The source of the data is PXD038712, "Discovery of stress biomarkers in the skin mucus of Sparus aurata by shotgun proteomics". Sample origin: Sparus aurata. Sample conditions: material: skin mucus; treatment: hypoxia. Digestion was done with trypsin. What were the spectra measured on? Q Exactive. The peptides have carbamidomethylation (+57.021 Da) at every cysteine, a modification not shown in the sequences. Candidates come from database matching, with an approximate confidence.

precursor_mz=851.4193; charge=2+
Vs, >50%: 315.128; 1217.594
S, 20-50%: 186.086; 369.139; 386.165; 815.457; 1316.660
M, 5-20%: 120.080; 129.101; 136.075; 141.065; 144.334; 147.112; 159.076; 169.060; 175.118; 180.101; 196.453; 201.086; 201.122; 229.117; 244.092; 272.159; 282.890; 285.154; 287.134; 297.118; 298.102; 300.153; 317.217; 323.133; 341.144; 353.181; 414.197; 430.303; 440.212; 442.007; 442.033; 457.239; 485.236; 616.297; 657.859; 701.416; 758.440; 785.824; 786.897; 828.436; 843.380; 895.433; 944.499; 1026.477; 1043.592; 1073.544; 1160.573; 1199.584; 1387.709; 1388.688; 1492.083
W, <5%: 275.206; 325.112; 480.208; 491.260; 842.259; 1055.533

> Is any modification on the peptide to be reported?
None to report.

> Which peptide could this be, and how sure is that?
ANEAVGSEEGGPSSLGLK - 99%

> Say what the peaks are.
1217.594 (y_13), 315.128 (b_3), 186.086 (b_2), 386.165 (b_4), 815.457 (y_9), 369.139 (b_4-NH3), 1316.660 (y_14), 944.499 (y_10), 147.112 (y_1), 244.092 (NE internal), 1073.544 (y_11), 1160.573 (y_12), 701.416 (y_7), 169.060 (b_2-NH3), 298.102 (b_3-NH3), 129.101 (y_1-H2O), 317.217 (y_3), 758.440 (y_8), 341.144 (EGGP internal), 201.086 (EA internal), 457.239 (a_5), 1199.584 (y_13-H2O), 1387.709 (y_15), 201.122 (SL internal), 414.197 (NEAV internal), 297.118 (b_3-H2O), 485.236 (b_5), 287.134 (a_3), 300.153 (EAV internal), 430.303 (y_4), 1055.533 (y_11-H2O)

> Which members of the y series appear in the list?
y1, y3, y4, y7, y8, y9, y10, y11, y12, y13, y14 and y15.

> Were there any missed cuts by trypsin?
Missed sites: 0.

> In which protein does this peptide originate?
La ribonucleoprotein 6, translational regulator a (LARP6, A0A671XEV5), residues 466 to 483.

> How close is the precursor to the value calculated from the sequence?
m/z calculated: 851.4181. Resulting error: +1.4 ppm.